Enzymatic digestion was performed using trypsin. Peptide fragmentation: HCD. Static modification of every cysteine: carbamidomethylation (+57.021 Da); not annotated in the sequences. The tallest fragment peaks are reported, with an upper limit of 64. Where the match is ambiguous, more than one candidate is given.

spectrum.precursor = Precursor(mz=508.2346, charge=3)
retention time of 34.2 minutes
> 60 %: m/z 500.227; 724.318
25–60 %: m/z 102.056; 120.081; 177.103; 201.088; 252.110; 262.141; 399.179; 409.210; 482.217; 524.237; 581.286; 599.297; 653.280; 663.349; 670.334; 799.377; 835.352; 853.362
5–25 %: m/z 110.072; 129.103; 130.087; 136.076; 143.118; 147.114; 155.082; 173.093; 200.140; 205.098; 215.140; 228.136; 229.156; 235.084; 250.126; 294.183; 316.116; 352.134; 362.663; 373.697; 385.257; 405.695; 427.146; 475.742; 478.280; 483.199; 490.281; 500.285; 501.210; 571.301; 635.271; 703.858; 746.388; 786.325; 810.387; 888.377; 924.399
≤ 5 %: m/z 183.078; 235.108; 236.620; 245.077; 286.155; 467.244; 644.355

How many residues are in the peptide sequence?
Residues: 13.

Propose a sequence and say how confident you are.
NHFTVAQ[Deamidated]AEDFDK
How sure: firm

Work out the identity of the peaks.
724.318 y6; 500.227 b4; 653.280 y5; 581.286 b5-H2O; 524.237 y4; 599.297 b5; 853.362 y7; 102.056 imm E; 670.334 b6; 409.210 y3; 120.081 imm F; 482.217 b4-H2O; 835.352 y7-H2O; 252.110 b2; 799.377 b7; 399.179 b3; 262.141 y2; 201.088 AQ[Deamidated] internal; 173.093 AQ[Deamidated]-CO internal; 147.114 y1; 924.399 y8; 635.271 y5-H2O; 129.103 y1-H2O; 110.072 imm H; 362.663 y6²⁺; 316.116 AED internal; 130.087 y1-NH3; 483.199 b4-NH3; 235.084 b2-NH3; 571.301 a5; 245.077 ED internal